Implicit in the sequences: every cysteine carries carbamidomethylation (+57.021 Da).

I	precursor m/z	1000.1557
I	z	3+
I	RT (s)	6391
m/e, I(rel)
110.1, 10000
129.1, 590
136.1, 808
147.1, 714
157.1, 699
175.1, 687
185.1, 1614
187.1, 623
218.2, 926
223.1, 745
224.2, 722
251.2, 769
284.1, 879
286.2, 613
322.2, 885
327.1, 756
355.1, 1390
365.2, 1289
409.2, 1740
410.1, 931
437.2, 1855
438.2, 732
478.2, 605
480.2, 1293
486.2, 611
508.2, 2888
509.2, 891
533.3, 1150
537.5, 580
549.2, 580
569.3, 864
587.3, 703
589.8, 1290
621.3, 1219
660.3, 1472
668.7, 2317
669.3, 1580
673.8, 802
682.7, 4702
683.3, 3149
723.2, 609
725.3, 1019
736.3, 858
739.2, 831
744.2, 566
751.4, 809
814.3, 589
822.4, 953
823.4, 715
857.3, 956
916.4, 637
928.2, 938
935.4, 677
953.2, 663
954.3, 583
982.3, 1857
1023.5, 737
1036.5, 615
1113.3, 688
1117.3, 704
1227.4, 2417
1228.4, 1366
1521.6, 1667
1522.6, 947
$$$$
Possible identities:
#1 GELHAIDMDMNHIPDAAMTIATTALFAK	very strong
PTMs: none | Molecular formula: C130H208N34O41S3 | Monoisotopic mass: 2997.4398 Da | Error: +1.8 ppm | Observed mass: 2997.445 Da | Residues whose order the peaks leave open: G1-E2, L3-H4, M8-D9, P14-A17
Marked peaks:
110.1: immonium H
129.1: y1-H2O
147.1: y1
187.1: b2
218.2: y2
365.2: y3
409.2: a4
437.2: b4
438.2: b4 isotope
478.2: y4
480.2: a5
508.2: b5
509.2: b5 isotope
549.2: y5
621.3: b6
682.7: b12++
736.3: b7
739.2: b13++
751.4: y7
822.4: y8
916.4: b17++
935.4: y9
982.3: b9
1023.5: b19-H2O++
1036.5: y10
1113.3: b10
1227.4: b11
1228.4: b11 isotope
1521.6: y15
1522.6: y15 isotope

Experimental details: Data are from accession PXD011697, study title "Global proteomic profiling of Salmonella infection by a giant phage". The sample material stems from Salmonella phage SPN3US. The sample: material: cells; medium: M9CA medium with glucose. Enzymatic digestion was performed using trypsin. The mass spectrometer was Orbitrap Fusion Lumos. Fragment m/z values are accurate only to about 0.5.